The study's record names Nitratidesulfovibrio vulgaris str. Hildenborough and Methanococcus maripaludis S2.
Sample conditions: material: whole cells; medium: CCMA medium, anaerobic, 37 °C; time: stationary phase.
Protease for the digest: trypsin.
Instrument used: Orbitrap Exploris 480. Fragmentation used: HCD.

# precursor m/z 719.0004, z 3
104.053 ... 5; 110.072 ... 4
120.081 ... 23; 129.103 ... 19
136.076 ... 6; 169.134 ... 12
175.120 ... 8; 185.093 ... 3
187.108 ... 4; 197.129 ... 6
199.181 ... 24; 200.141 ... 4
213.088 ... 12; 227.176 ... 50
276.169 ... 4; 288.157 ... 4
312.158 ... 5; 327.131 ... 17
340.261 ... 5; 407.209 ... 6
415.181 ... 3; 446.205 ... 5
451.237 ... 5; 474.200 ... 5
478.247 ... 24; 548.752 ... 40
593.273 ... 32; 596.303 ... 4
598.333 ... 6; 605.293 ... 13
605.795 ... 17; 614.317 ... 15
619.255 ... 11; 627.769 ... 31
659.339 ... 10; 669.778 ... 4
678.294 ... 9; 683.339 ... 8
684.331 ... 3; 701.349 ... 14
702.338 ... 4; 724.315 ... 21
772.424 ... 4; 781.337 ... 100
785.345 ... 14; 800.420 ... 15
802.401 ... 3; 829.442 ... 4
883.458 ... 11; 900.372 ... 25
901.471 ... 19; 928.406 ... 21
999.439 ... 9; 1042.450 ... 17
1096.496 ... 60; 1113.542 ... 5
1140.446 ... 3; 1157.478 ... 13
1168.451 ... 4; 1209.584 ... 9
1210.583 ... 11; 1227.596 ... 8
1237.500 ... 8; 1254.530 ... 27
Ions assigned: 175.120 -> y1 +R | 276.169 -> y2 +T | 407.209 -> y3 +M | 478.247 -> y4 +A | 593.273 -> y5 +D | 724.315 -> y6 +M | 781.337 -> y7 +G | 928.406 -> y8 +F | 1042.450 -> y9 +N | 1157.478 -> y10 +D | 1254.530 -> y11 +P | 627.769 -> y11 2+ | 678.294 -> y12 2+ +T | 200.141 -> b2 +AK | 614.317 -> b6 | 701.349 -> b7 +S | 800.420 -> b8 +V | 901.471 -> b9 +T | 451.237 -> b9 2+ | 1113.542 -> b11 +PD | 1227.596 -> b12 +N | 1140.446 -> y10-NH3 | 1237.500 -> y11-NH3 | 619.255 -> y11-NH3 2+ | 669.778 -> y12-NH3 2+ | 312.158 -> b3-NH3 | 596.303 -> b6-H2O | 683.339 -> b7-H2O | 883.458 -> b9-H2O | 1209.584 -> b12-H2O | 605.293 -> b12-H2O 2+ | 772.424 -> a8 | 185.093 -> internal PD-CO | 187.108 -> internal VS | 213.088 -> internal PD | 288.157 -> internal SVT | 327.131 -> internal PDN | 415.181 -> internal EEGV | 474.200 -> internal PDNF | 104.053 -> imm(M) | 120.081 -> imm(F) | 605.795 -> b12-H2O 2+ isotope | 1210.583 -> b12-H2O isotope
Candidate: AKEEGVSVTPDNFGMDAMTR
Confidence: high
Molecular formula: C89H143N25O33S2; Calculated monoisotopic mass: 2153.9722 Da; Matched intensity: 65%; Species: Nitratidesulfovibrio vulgaris; Order not fixed by the main ion series: A1-K2, E3-V6
Looks chimeric with: ILLPVDGSESSYR, 2+, precursor 718.38. Ions: 227.176 -> b2 | 340.261 -> b3 | 785.345 -> y7 | 900.372 -> y8 | 999.439 -> y9 | 1096.496 -> y10